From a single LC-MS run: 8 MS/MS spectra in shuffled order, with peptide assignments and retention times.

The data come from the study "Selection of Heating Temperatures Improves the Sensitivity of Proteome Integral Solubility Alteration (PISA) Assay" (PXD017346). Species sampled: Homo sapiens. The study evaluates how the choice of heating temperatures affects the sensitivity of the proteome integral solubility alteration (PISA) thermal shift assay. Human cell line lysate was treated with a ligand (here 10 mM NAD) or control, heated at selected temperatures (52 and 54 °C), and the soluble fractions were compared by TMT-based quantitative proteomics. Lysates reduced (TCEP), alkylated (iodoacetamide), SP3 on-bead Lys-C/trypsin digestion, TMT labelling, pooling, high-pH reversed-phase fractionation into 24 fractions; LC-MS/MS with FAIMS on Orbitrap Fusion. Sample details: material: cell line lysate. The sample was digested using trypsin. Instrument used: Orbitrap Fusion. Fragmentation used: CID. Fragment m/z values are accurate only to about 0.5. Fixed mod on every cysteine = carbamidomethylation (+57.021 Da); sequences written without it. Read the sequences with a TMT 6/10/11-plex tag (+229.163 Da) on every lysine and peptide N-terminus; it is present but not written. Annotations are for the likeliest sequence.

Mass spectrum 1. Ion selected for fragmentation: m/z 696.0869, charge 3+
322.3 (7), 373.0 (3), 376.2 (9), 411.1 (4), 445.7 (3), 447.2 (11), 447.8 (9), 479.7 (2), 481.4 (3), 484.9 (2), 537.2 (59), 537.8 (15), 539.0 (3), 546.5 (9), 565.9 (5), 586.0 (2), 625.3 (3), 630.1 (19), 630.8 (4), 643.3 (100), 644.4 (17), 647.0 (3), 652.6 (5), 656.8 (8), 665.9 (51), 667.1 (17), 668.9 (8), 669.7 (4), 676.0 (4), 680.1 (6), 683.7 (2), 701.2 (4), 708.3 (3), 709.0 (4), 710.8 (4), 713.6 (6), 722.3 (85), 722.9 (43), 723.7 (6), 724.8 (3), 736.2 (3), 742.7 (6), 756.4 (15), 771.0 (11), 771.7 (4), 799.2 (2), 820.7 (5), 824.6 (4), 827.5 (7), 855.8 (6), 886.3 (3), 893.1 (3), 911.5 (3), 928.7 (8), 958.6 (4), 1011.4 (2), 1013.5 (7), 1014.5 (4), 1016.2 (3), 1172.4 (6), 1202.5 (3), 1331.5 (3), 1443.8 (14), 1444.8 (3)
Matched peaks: 376.2 [y1], 447.2 [y2], 546.5 [y3], 643.3 [y4], 322.3 [y4 2+], 756.4 [y5], 827.5 [y6], 1013.5 [y7], 958.6 [b4], 479.7 [b4 2+], 537.2 [b5 2+], 630.1 [b6 2+], 665.9 [b7 2+], 1443.8 [b8], 722.3 [b8 2+], 771.0 [b9 2+], 820.7 [b10 2+], 855.8 [b11 2+], 644.4 [y4 iso1], 1014.5 [y7 iso1], 1444.8 [b8 iso1]
Possible peptides: {"KQGWDWALPVAK": 0.99}
Eluted at 38.2 min

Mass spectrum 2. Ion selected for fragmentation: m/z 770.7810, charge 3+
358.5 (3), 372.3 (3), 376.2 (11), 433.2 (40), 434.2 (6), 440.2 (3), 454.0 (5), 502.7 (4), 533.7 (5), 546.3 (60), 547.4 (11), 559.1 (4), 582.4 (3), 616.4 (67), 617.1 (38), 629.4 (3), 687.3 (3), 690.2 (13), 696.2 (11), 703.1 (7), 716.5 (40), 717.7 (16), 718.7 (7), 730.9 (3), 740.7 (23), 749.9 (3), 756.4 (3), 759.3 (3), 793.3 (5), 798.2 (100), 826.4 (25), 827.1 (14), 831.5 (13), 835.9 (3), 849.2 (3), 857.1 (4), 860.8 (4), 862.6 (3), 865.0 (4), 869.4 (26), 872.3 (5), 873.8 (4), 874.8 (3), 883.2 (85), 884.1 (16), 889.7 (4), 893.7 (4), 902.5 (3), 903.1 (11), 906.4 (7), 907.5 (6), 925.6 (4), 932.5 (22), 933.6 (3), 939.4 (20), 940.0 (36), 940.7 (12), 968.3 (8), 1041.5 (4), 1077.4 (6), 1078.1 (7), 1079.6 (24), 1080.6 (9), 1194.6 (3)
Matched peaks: 376.2 [y1], 433.2 [y2], 546.3 [y3], 716.5 [y5], 831.5 [y6], 932.5 [y7], 1079.6 [y8], 1194.6 [y9], 703.1 [y11 2+], 372.3 [b4 2+], 906.4 [b5], 616.4 [b8 2+], 690.2 [b9 2+], 740.7 [b10 2+], 798.2 [b11 2+], 826.4 [b12 2+], 883.2 [b13 2+], 939.4 [b14 2+], 968.3 [b15 2+], 434.2 [y2 iso1], 547.4 [y3 iso1], 717.7 [y5 iso1], 933.6 [y7 iso1], 1080.6 [y8 iso1]
Possible peptides: {"RFPLYPLDFTDGIIGK": 0.99}
Eluted at 61.0 min

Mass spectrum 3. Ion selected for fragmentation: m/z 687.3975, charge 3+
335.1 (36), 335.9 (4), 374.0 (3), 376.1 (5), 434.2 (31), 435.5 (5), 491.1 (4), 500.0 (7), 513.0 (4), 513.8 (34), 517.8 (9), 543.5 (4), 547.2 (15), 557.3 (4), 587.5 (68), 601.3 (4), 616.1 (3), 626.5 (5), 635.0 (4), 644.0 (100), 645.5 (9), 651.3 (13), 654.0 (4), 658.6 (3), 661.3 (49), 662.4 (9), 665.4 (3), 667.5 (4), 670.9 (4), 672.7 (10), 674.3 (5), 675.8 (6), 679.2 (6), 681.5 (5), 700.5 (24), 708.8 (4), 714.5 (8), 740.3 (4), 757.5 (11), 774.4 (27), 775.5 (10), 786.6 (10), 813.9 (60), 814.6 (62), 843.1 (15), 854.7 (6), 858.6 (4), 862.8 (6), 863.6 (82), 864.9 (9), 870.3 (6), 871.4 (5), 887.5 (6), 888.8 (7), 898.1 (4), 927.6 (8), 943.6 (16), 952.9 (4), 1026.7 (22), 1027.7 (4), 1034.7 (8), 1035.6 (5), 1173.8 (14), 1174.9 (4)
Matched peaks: 335.1 [y2], 434.2 [y3], 547.2 [y4], 661.3 [y5], 774.4 [y6], 887.5 [y7], 1034.7 [y8], 517.8 [y8 2+], 708.8 [y12 2+], 927.6 [b7], 1026.7 [b8], 513.8 [b8 2+], 1173.8 [b9], 587.5 [b9 2+], 644.0 [b10 2+], 700.5 [b11 2+], 757.5 [b12 2+], 813.9 [b13 2+], 863.6 [b14 2+], 943.6 [b15 2+], 651.3 [y11-H2O 2+], 626.5 [b4-H2O], 662.4 [y5 iso1], 775.5 [y6 iso1], 1027.7 [b8 iso1], 1035.6 [y8 iso1], 1174.9 [b9 iso1]
Possible peptides: {"SILTPEGVFILNLVCR": 0.99}
Eluted at 74.5 min

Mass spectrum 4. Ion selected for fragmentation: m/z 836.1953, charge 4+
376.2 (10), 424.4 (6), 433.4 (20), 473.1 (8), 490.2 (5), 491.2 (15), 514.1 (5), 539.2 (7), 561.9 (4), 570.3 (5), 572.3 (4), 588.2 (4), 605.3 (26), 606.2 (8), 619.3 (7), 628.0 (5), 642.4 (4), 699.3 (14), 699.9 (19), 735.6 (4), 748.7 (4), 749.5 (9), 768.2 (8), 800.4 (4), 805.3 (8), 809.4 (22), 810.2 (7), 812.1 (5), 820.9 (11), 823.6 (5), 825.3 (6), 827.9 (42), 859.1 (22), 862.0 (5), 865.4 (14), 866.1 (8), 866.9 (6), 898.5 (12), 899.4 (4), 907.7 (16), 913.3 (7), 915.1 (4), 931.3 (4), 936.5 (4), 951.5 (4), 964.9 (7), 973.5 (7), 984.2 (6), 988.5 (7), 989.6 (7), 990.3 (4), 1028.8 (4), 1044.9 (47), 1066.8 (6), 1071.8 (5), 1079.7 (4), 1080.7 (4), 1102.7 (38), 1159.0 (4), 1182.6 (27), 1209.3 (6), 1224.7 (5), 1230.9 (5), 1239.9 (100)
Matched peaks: 376.2 [y1], 491.2 [y2], 605.3 [y3], 768.2 [y4], 865.4 [y5], 433.4 [y5 2+], 490.2 [y6 2+], 699.3 [b13 2+], 862.0 [b16 2+], 1044.9 [b19 2+], 1182.6 [b21 2+], 588.2 [y3-NH3], 606.2 [y3 iso1]
Possible peptides: {"AGGLGINLTSANVVILHDIDCNPYNDK": 0.99}
Eluted at 56.4 min

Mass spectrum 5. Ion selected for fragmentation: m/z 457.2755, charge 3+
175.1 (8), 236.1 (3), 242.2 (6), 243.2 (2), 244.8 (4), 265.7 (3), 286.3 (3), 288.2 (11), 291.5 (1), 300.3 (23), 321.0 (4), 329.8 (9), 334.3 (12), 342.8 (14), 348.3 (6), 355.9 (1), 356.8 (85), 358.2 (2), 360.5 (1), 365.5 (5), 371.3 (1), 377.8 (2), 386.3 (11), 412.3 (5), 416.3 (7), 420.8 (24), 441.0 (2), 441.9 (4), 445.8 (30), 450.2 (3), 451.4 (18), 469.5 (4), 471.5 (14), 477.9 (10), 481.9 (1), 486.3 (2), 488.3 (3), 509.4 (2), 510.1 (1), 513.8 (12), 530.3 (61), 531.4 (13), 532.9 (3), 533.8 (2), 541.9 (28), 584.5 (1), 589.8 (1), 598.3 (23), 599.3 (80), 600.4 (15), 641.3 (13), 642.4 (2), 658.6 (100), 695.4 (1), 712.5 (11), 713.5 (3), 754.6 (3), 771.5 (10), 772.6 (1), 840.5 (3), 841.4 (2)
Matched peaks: 175.1 [y1], 288.2 [y2], 416.3 [y3], 530.3 [y4], 265.7 [y4 2+], 329.8 [y5 2+], 771.5 [y6], 386.3 [y6 2+], 450.2 [y7 2+], 599.3 [b3], 300.3 [b3 2+], 712.5 [b4], 356.8 [b4 2+], 840.5 [b5], 420.8 [b5 2+], 477.9 [b6 2+], 541.9 [b7 2+], 598.3 [b8 2+], 641.3 [y5-NH3], 532.9 [b7-H2O 2+], 451.4 [prec-H2O 3+], 531.4 [y4 iso1], 600.4 [b3 iso1], 642.4 [y5-NH3 iso1], 713.5 [b4 iso1], 772.6 [y6 iso1], 841.4 [b5 iso1]
Possible peptides: {"LQQLQNQIR": 0.99}
Eluted at 14.1 min

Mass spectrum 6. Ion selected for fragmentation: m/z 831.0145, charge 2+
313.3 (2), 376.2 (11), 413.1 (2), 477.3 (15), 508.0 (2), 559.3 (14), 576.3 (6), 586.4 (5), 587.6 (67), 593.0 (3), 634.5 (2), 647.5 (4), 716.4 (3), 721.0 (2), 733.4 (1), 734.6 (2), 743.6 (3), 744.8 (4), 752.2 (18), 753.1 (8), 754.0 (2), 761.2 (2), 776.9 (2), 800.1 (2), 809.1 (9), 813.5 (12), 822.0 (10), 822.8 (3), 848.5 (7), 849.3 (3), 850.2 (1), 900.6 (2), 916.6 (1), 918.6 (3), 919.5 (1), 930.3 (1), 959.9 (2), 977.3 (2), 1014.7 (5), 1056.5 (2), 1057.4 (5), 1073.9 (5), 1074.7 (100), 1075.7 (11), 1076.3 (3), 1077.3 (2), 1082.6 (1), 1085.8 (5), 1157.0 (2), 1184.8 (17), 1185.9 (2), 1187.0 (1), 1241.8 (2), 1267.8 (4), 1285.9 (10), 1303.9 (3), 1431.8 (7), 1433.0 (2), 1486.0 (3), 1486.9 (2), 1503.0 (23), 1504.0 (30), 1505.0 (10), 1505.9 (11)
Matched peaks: 376.2 [y1], 477.3 [y2], 576.3 [y3], 647.5 [y4], 848.5 [y6], 1074.7 [y8], 587.6 [b1], 813.5 [b3], 900.6 [b4], 1014.7 [b5], 1085.8 [b6], 1184.8 [b7], 1285.9 [b8], 743.6 [y5-H2O], 1056.5 [y8-H2O], 1267.8 [b8-H2O], 559.3 [a1 or y3-NH3], 822.0 [prec-H2O 2+], 1075.7 [y8 iso1], 1185.9 [b7 iso1]
Possible peptides: {"KPESNAVTK": 0.99}
Eluted at 5.8 min

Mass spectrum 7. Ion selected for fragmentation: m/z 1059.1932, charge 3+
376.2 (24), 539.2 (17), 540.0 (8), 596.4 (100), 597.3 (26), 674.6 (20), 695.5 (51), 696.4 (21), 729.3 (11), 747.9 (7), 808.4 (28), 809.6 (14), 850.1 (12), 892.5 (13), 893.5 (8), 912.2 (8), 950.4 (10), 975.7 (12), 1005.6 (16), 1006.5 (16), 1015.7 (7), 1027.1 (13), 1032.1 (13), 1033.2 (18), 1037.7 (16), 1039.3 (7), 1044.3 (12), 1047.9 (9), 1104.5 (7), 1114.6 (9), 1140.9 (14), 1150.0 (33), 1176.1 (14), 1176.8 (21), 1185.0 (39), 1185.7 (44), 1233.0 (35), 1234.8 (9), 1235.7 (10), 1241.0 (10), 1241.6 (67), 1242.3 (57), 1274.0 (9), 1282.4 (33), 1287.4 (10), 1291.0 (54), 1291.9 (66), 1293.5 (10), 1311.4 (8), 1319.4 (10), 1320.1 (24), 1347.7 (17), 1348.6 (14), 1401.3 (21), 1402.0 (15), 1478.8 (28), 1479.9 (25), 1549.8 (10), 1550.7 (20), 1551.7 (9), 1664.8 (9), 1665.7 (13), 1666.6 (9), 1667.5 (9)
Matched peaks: 376.2 [y1], 596.4 [y3], 695.5 [y4], 808.4 [y5], 729.3 [b5], 892.5 [b6], 1005.6 [b7], 1234.8 [b9], 1347.7 [b10], 1478.8 [b11], 1549.8 [b12], 1664.8 [b13], 912.2 [b15 2+], 1185.0 [b20 2+], 1241.0 [b21 2+], 1291.0 [b22 2+], 1319.4 [b23 2+], 1104.5 [b18-H2O 2+], 597.3 [y3 iso1], 696.4 [y4 iso1], 809.6 [y5 iso1], 893.5 [b6 iso1], 1348.6 [b10 iso1], 1479.9 [b11 iso1]
Possible peptides: {"AGWNAYIDNLMADGTCQDAAIVGYK": 0.99}
Eluted at 59.1 min

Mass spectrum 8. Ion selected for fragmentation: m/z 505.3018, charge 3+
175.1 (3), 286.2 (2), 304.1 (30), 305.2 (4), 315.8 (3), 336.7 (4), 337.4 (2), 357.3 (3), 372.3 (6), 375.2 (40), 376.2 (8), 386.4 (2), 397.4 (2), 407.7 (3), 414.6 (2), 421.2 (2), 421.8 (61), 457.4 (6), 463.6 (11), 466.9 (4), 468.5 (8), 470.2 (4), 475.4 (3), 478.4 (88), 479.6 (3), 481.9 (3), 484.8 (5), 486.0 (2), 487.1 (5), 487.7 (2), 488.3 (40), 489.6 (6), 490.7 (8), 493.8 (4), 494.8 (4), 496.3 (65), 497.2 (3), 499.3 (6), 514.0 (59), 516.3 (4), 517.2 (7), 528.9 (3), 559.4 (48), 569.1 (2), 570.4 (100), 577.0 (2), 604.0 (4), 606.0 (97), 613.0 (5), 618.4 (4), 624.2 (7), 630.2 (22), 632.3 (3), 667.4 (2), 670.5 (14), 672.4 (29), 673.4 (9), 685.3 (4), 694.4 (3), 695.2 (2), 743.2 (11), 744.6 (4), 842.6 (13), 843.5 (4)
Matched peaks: 175.1 [y1], 304.1 [y2], 375.2 [y3], 488.3 [y4], 559.4 [y5], 672.4 [y6], 386.4 [y7 2+], 516.3 [b4], 743.2 [b7], 842.6 [b8], 421.8 [b8 2+], 478.4 [b9 2+], 514.0 [b10 2+], 570.4 [b11 2+], 606.0 [b12 2+], 670.5 [b13 2+], 286.2 [y2-H2O], 376.2 [y3 iso1], 673.4 [y6 iso1], 843.5 [b8 iso1]
Possible peptides: {"GSAALGGVLALAER": 0.99}
Eluted at 37.5 min